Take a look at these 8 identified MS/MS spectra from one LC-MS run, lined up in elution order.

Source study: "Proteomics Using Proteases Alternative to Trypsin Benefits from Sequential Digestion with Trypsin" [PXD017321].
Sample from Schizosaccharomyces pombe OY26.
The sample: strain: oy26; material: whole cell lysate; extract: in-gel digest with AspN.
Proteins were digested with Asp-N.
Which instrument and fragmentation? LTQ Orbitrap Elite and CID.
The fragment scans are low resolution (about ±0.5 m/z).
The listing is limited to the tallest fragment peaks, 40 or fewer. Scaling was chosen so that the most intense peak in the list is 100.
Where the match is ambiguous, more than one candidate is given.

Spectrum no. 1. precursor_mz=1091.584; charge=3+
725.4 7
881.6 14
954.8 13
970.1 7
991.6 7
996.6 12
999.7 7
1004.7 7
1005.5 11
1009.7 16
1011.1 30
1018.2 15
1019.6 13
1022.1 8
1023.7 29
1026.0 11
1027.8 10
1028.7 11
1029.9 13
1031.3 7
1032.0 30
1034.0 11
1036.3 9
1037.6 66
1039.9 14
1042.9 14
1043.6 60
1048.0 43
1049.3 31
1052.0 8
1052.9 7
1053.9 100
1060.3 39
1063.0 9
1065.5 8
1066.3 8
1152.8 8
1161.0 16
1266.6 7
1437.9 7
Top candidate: DREIFYEREKQRKEVQERKHEQAIK
Confidence: 0.90
Modified residues: none
Cleavages seen: 8 of 24
Taxon: Schizosaccharomyces pombe
Observed mass: 3271.730 Da
Peak assignments:
725.4 7 y6
881.6 14 ?
954.8 13 b14 2+
970.1 7 ?
991.6 7 y8-H2O
996.6 12 ?
999.7 7 ?
1004.7 7 ?
1005.5 11 b23 3+
1009.7 16 y8
1011.1 30 ?
1018.2 15 y16 2+
1019.6 13 ?
1022.1 8 ?
1023.7 29 ?
1026.0 11 ?
1027.8 10 ?
1028.7 11 ?
1029.9 13 ?
1031.3 7 ?
1032.0 30 ?
1034.0 11 ?
1036.3 9 ?
1037.6 66 ?
1039.9 14 ?
1042.9 14 b24 3+
1043.6 60 ?
1048.0 43 ?
1049.3 31 ?
1052.0 8 ?
1052.9 7 ?
1053.9 100 ?
1060.3 39 ?
1063.0 9 ?
1065.5 8 ?
1066.3 8 ?
1152.8 8 ?
1161.0 16 y18 2+
1266.6 7 y10
1437.9 7 ?

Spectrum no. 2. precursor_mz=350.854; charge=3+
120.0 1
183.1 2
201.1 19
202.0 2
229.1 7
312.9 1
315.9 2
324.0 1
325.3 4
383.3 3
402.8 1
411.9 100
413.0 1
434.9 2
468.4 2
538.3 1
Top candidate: DLGVKEKDF
Confidence: 0.99
Modified residues: none
Cleavages seen: 4 of 8
Taxon: Schizosaccharomyces pombe
Observed mass: 1049.540 Da
Peak assignments:
120.0 1 ?
183.1 2 ?
201.1 19 a2
202.0 2 ?
229.1 7 b2
312.9 1 ?
315.9 2 ?
324.0 1 ?
325.3 4 ?
383.3 3 y6 2+
402.8 1 ?
411.9 100 y7 2+
413.0 1 ?
434.9 2 ?
468.4 2 y8 2+
538.3 1 y4

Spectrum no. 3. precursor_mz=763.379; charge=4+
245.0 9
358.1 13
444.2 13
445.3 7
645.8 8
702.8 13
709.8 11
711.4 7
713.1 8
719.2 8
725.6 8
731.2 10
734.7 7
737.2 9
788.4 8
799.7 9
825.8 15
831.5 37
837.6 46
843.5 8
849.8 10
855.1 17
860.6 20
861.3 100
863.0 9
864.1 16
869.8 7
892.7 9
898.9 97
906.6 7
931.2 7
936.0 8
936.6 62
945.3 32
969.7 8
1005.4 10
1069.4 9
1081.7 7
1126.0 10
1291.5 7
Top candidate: DELLANTSAKAFENQKGSAGETKSEPKEA
Confidence: 0.90
Modified residues: none
Cleavages seen: 9 of 28
Taxon: Schizosaccharomyces pombe
Observed mass: 3049.487 Da
Peak assignments:
245.0 9 b2
358.1 13 b3
444.2 13 y4
445.3 7 ?
645.8 8 y13 2+
702.8 13 ?
709.8 11 y14 2+
711.4 7 ?
713.1 8 ?
719.2 8 ?
725.6 8 ?
731.2 10 ?
734.7 7 ?
737.2 9 ?
788.4 8 y7
799.7 9 ?
825.8 15 ?
831.5 37 ?
837.6 46 y24 3+
843.5 8 ?
849.8 10 ?
855.1 17 ?
860.6 20 ?
861.3 100 ?
863.0 9 ?
864.1 16 ?
869.8 7 b25 3+
892.7 9 ?
898.9 97 y26 3+
906.6 7 ?
931.2 7 ?
936.0 8 ?
936.6 62 y27 3+
945.3 32 b27 3+
969.7 8 ?
1005.4 10 ?
1069.4 9 ?
1081.7 7 b21 2+
1126.0 10 ?
1291.5 7 ?

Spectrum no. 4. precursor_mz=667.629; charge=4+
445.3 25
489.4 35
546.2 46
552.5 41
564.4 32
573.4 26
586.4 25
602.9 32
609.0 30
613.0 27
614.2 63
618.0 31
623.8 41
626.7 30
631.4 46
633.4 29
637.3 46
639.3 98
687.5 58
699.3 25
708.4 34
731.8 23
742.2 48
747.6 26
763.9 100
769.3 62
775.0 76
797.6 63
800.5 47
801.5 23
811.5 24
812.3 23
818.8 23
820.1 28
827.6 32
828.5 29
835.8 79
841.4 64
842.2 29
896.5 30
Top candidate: DNIRNAQAAIRSSKQTLINKVKAQ
Confidence: 0.90
Modified residues: none
Cleavages seen: 6 of 23
Taxon: Schizosaccharomyces pombe
Observed mass: 2666.487 Da
Peak assignments:
445.3 25 y4
489.4 35 ?
546.2 46 ?
552.5 41 ?
564.4 32 ?
573.4 26 y5
586.4 25 ?
602.9 32 ?
609.0 30 ?
613.0 27 ?
614.2 63 ?
618.0 31 ?
623.8 41 ?
626.7 30 ?
631.4 46 ?
633.4 29 ?
637.3 46 ?
639.3 98 ?
687.5 58 y6
699.3 25 b13 2+ or b19 3+
708.4 34 ?
731.8 23 ?
742.2 48 ?
747.6 26 ?
763.9 100 b14 2+
769.3 62 ?
775.0 76 ?
797.6 63 ?
800.5 47 y7
801.5 23 y7 isotope
811.5 24 ?
812.3 23 ?
818.8 23 ?
820.1 28 ?
827.6 32 b15 2+
828.5 29 ?
835.8 79 ?
841.4 64 ?
842.2 29 ?
896.5 30 ?

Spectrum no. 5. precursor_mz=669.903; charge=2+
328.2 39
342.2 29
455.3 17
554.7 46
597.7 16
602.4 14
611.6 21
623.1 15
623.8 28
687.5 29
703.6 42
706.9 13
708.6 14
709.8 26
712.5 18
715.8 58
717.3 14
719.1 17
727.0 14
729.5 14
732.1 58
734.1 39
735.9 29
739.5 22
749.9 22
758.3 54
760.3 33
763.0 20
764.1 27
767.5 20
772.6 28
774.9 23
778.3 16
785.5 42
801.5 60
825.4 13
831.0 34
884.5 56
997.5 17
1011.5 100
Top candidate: DLLIVNKSQPLV
Confidence: 0.90
Modified residues: none
Cleavages seen: 5 of 11
Taxon: Schizosaccharomyces pombe
Observed mass: 1337.791 Da
Peak assignments:
328.2 39 y3
342.2 29 b3
455.3 17 b4
554.7 46 ?
597.7 16 ?
602.4 14 ?
611.6 21 b11 2+
623.1 15 ?
623.8 28 ?
687.5 29 ?
703.6 42 ?
706.9 13 ?
708.6 14 ?
709.8 26 ?
712.5 18 ?
715.8 58 ?
717.3 14 ?
719.1 17 ?
727.0 14 ?
729.5 14 ?
732.1 58 ?
734.1 39 ?
735.9 29 ?
739.5 22 ?
749.9 22 ?
758.3 54 ?
760.3 33 ?
763.0 20 ?
764.1 27 ?
767.5 20 ?
772.6 28 ?
774.9 23 ?
778.3 16 ?
785.5 42 y7
801.5 60 ?
825.4 13 ?
831.0 34 ?
884.5 56 y8
997.5 17 y9
1011.5 100 b9

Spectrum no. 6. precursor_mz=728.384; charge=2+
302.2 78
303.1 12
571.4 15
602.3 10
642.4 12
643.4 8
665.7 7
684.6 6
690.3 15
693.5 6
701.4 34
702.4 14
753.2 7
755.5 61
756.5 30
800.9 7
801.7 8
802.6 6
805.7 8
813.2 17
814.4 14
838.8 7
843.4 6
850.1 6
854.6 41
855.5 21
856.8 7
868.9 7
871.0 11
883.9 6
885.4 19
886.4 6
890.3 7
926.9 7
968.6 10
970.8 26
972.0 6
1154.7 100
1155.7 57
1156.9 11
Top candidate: DRVTVAIVNGEPW
Confidence: 0.99
Modified residues: none
Cleavages seen: 6 of 12
Taxon: Schizosaccharomyces pombe
Observed mass: 1454.753 Da
Peak assignments:
302.2 78 y2
303.1 12 ?
571.4 15 b5
602.3 10 y5
642.4 12 b6
643.4 8 ?
665.7 7 ?
684.6 6 ?
690.3 15 ?
693.5 6 ?
701.4 34 y6
702.4 14 y6 isotope
753.2 7 ?
755.5 61 b7
756.5 30 b7 isotope
800.9 7 ?
801.7 8 ?
802.6 6 ?
805.7 8 ?
813.2 17 ?
814.4 14 y7
838.8 7 ?
843.4 6 ?
850.1 6 ?
854.6 41 b8
855.5 21 b8 isotope
856.8 7 ?
868.9 7 ?
871.0 11 ?
883.9 6 ?
885.4 19 y8
886.4 6 y8 isotope
890.3 7 ?
926.9 7 ?
968.6 10 b9
970.8 26 ?
972.0 6 ?
1154.7 100 b11
1155.7 57 b11 isotope
1156.9 11 ?

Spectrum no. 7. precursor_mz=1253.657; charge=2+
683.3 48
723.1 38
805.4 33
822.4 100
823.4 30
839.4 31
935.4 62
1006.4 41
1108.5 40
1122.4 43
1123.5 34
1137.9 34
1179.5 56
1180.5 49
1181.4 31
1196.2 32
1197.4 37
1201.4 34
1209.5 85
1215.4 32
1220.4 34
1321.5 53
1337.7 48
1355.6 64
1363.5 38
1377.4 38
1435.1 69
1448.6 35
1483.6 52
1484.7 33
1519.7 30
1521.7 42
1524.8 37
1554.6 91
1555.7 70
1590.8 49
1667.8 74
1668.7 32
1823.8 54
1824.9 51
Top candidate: DLINNLGVIAKSGTKQFMEAAASGA
Confidence: 0.90
Modified residues: none
Cleavages seen: 7 of 24
Taxon: Schizosaccharomyces pombe
Observed mass: 2505.299 Da
Peak assignments:
683.3 48 b6
723.1 38 ?
805.4 33 ?
822.4 100 ?
823.4 30 ?
839.4 31 b8
935.4 62 b9-NH3
1006.4 41 ?
1108.5 40 ?
1122.4 43 ?
1123.5 34 ?
1137.9 34 ?
1179.5 56 ?
1180.5 49 ?
1181.4 31 ?
1196.2 32 y24 2+
1197.4 37 ?
1201.4 34 ?
1209.5 85 ?
1215.4 32 ?
1220.4 34 ?
1321.5 53 ?
1337.7 48 ?
1355.6 64 y14
1363.5 38 ?
1377.4 38 ?
1435.1 69 ?
1448.6 35 ?
1483.6 52 y15
1484.7 33 y15 isotope
1519.7 30 ?
1521.7 42 ?
1524.8 37 b15
1554.6 91 y16
1555.7 70 y16 isotope
1590.8 49 ?
1667.8 74 y17
1668.7 32 y17 isotope
1823.8 54 y19
1824.9 51 y19 isotope

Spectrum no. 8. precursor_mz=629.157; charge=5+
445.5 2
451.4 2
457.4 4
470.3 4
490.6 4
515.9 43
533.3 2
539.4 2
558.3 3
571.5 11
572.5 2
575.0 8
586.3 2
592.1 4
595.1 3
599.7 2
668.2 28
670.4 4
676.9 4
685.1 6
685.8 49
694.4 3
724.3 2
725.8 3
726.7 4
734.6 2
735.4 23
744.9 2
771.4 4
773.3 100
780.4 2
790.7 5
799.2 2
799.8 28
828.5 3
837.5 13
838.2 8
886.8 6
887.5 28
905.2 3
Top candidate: DKLLSLTKAGNVEVEPIWATIFAKALEGK
Confidence: 0.90
Modified residues: none
Cleavages seen: 7 of 28
Taxon: Schizosaccharomyces pombe
Observed mass: 3140.749 Da
Peak assignments:
445.5 2 ?
451.4 2 ?
457.4 4 ?
470.3 4 b4
490.6 4 ?
515.9 43 y14 3+
533.3 2 ?
539.4 2 ?
558.3 3 ?
571.5 11 b11 2+
572.5 2 ?
575.0 8 ?
586.3 2 ?
592.1 4 ?
595.1 3 ?
599.7 2 ?
668.2 28 y12 2+ or y18 3+
670.4 4 b6
676.9 4 ?
685.1 6 ?
685.8 49 b13 2+
694.4 3 ?
724.3 2 ?
725.8 3 ?
726.7 4 ?
734.6 2 ?
735.4 23 b14 2+
744.9 2 ?
771.4 4 b7
773.3 100 y14 2+
780.4 2 ?
790.7 5 ?
799.2 2 ?
799.8 28 b15 2+
828.5 3 ?
837.5 13 y15 2+
838.2 8 ?
886.8 6 ?
887.5 28 ?
905.2 3 ?